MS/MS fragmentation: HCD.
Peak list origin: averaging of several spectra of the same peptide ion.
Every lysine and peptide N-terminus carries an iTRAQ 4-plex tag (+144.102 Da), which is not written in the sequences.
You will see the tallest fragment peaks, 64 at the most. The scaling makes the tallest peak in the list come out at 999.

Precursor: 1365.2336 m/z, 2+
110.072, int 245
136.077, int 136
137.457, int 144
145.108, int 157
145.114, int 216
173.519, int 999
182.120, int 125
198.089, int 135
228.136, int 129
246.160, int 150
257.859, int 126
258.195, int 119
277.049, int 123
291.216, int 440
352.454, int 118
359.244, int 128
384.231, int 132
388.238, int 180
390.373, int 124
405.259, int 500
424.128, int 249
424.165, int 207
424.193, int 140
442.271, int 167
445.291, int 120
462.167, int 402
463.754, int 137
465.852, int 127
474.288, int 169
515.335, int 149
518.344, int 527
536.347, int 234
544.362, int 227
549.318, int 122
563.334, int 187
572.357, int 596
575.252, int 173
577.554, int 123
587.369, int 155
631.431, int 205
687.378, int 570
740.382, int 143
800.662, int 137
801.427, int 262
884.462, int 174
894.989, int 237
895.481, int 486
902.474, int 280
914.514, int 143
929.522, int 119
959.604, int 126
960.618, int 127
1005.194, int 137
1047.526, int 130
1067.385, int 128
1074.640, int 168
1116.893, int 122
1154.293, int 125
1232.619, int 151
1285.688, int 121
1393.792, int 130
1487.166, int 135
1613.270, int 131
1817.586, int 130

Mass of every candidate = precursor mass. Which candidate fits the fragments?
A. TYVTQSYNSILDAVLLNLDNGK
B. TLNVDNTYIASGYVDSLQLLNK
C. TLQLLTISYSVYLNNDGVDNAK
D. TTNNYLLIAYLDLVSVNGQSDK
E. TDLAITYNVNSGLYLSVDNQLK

B. The b and y ions that match come to 2 for A, 14 for B, 3 for C, 2 for D and 3 for E.

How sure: almost certain
Labelled peaks: b4 = 572.357; b5 = 687.378; y3 = 518.344; y2 = 405.259; y1 = 291.216; b7 = 902.474; b6 = 801.427; a4 = 544.362; y4 = 631.431; y2-NH3 = 388.238; b7-H2O = 884.462; y8 = 1074.640; internal-SLQL = 442.271; intact tag = 145.108; b10-NH3 = 1232.619; b1 = 246.160; y15++ = 914.514; imm Y = 136.077; y11 = 1393.792; b8-H2O = 1047.526; b2 = 359.244; y7 M+1 = 960.618; y7 = 959.604; a3 = 445.291